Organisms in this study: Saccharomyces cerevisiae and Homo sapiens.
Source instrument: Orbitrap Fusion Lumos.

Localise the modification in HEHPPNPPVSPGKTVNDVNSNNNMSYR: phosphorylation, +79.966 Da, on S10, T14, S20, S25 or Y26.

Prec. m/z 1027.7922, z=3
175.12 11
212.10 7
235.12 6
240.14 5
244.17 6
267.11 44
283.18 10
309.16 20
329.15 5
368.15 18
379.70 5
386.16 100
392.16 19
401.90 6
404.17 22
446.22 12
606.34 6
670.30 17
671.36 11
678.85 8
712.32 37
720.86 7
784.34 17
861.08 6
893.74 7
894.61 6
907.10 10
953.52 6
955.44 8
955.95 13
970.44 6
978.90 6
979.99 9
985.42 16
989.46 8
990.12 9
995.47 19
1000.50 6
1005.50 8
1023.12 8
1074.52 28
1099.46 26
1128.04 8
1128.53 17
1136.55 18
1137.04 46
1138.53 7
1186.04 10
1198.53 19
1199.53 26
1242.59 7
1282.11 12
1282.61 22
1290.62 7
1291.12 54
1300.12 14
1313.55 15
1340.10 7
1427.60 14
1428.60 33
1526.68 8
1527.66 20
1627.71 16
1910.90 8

S10 fits y17 2+ at 955.44 and y14 at 1627.71; the alternative, T14, fails to. Evidence: y8 at 985.42, y9 at 1099.46 and y10 at 1198.53. Fits S10. Does not fit S20. It is S10, and not S25, that fits y6 at 784.34, y9 at 1099.46 and y10 at 1198.53. The site of modification is S10; the peptide is HEHPPNPPVS[+79.9663]PGKTVNDVNSNNNMSYR.

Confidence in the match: secure
Peak annotations: y1 at 175.12; internal-PN at 212.10; internal-HP at 235.12; b2 at 267.11; internal-PGK at 283.18; internal-PPN at 309.16; internal-VND at 329.15; b3-H2O at 386.16; b3 at 404.17; internal-HPPN at 446.22; y5 at 670.30; b13-H3PO4 2+ at 678.85; b6 at 712.32; y6 at 784.34; y17 2+ at 955.44; y17 2+ isotope at 955.95; y8 at 985.42; b9 at 1005.50; b10-H3PO4 at 1074.52; y9 at 1099.46; y21-H3PO4 2+ at 1136.55; y21-H3PO4 2+ isotope at 1137.04; y10 at 1198.53; y10 isotope at 1199.53; y24-H3PO4 2+ at 1290.62; y11 at 1313.55; y12 at 1427.60; y13 at 1526.68; y14 at 1627.71